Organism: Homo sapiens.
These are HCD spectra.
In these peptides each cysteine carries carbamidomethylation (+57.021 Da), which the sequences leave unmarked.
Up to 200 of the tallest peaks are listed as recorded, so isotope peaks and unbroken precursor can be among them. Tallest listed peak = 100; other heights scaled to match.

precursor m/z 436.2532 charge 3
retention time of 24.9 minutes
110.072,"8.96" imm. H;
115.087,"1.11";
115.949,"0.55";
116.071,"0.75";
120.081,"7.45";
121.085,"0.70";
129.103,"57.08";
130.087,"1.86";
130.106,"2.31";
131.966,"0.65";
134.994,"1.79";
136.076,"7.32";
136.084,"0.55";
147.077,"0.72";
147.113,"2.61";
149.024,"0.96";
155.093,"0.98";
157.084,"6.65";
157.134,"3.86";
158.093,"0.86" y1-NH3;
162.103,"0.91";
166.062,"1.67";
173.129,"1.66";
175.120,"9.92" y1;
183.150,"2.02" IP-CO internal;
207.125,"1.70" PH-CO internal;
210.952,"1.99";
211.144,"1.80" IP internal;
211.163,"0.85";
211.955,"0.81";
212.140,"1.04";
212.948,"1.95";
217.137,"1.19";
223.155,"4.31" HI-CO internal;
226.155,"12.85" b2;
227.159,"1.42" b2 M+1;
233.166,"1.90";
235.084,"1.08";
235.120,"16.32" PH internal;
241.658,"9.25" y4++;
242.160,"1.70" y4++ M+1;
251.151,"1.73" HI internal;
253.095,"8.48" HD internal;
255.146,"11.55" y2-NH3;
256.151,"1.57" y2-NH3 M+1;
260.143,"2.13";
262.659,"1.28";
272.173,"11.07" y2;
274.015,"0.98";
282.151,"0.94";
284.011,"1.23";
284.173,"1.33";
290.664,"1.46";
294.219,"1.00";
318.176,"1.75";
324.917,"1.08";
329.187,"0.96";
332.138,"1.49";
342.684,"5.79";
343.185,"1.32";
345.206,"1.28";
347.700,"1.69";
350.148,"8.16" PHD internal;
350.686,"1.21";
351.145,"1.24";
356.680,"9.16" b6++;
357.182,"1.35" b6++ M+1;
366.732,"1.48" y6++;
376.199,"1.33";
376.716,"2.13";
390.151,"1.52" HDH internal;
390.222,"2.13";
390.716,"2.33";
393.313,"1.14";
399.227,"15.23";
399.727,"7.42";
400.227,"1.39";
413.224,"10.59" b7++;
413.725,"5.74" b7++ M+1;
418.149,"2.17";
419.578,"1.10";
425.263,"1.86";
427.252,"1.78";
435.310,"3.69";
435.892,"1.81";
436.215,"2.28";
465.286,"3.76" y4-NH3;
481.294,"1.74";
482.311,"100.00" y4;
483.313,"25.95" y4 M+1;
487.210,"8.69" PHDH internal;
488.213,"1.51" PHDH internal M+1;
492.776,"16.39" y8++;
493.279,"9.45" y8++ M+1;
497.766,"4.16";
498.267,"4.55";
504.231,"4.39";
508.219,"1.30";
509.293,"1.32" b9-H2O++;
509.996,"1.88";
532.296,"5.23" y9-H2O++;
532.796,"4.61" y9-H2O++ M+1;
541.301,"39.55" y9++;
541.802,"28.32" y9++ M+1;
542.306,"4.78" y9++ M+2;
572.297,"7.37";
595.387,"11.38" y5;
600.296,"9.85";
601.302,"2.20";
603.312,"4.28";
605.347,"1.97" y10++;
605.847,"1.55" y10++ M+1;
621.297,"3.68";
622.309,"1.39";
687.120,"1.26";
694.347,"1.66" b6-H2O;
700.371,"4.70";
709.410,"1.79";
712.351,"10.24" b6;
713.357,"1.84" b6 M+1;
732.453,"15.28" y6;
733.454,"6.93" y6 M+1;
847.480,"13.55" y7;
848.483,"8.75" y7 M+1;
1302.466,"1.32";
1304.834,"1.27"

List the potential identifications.
1. PKPHDHIPLPR (99%)